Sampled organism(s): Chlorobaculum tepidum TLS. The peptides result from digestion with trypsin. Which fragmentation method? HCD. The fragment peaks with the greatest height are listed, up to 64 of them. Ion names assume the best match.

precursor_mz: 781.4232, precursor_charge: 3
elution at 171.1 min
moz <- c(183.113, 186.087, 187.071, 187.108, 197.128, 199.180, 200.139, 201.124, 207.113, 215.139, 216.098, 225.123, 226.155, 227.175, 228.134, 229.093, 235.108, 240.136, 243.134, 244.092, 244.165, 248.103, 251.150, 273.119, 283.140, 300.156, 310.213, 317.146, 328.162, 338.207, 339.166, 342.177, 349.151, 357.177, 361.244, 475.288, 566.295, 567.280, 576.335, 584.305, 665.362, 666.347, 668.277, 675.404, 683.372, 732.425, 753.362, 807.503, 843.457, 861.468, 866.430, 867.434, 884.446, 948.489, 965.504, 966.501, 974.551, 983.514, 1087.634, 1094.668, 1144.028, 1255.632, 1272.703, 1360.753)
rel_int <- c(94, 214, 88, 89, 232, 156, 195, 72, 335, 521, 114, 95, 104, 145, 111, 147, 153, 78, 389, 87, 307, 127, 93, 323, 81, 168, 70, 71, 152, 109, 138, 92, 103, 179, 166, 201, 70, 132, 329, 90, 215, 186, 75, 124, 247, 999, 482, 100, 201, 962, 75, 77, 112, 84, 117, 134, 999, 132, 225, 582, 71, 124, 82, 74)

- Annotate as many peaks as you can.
  361.24 y3 +TLK, 475.29 y4 +N, 576.34 y5 +T, 675.40 y6 +V, 338.21 y6(2+), 732.43 y7 +G, 861.47 y8 +E, 974.55 y9 +I, 1087.63 y10 +I, 243.13 b2 +EI, 584.31 b5 +INN, 683.37 b6 +V, 884.45 b8 +NS, 983.51 b9 +V, 1255.63 b12 +SGQ, 843.46 y8-H2O, 225.12 b2-H2O, 566.30 b5-H2O, 567.28 b5-NH3, 665.36 b6-H2O, 666.35 b6-NH3, 866.43 b8-H2O, 965.50 b9-H2O, 215.14 a2, 183.11 internal VT-H2O, 186.09 internal GQ, 187.07 internal EG, 187.11 internal SV, 199.18 internal II-CO, 200.14 internal IN-CO, 201.12 internal VT, 216.10 internal TN, 227.18 internal II, 228.13 internal IN, 229.09 internal NN, 273.12 internal SGQ, 300.16 internal IEG, 317.15 internal TNT, 328.16 internal NNV, 342.18 internal INN, 867.43 b8-H2O iso1, 966.50 b9-H2O iso1

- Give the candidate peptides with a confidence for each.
  EIINNVNSVSGQIIEGVTNTLK
Posterior probability: 0.98